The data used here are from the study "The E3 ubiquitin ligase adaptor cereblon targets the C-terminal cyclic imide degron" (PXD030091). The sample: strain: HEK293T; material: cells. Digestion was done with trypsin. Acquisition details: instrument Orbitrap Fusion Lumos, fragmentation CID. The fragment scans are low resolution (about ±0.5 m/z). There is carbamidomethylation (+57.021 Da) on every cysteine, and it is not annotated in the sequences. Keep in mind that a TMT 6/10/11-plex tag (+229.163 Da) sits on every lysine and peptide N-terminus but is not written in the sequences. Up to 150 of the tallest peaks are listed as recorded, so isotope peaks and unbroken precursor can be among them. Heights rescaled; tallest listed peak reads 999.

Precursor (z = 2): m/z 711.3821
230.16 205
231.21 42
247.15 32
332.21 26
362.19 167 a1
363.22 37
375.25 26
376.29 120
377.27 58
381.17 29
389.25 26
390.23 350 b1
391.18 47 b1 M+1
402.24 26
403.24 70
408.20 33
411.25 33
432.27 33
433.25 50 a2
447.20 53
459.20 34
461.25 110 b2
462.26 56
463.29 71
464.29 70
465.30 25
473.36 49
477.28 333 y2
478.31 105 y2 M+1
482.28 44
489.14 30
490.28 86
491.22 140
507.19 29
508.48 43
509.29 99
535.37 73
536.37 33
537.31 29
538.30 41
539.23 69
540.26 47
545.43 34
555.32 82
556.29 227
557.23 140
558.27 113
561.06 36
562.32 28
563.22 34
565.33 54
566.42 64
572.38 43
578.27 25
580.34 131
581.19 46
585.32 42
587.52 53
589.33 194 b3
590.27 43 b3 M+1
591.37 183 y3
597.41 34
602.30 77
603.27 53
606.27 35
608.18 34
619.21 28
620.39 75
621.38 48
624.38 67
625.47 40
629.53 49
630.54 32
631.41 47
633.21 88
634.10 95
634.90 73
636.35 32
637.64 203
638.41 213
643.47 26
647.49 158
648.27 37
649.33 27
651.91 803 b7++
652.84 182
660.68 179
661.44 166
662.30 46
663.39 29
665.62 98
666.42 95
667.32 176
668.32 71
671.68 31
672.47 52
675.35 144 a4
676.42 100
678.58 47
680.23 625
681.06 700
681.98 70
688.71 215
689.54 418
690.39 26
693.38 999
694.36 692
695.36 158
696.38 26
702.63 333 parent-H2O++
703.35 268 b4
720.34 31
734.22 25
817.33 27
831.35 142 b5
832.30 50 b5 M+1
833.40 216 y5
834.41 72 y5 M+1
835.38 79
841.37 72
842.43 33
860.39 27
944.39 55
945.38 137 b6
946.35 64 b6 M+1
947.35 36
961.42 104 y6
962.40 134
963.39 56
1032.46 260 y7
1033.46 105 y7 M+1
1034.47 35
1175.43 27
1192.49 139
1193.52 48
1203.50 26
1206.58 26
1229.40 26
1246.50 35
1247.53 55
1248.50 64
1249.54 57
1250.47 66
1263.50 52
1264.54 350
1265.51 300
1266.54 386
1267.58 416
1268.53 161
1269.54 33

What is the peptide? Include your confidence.
1) CAQNQNKT (prob. 99%)

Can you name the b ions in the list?
b1, b2, b3, b4, b5, b6 and b7.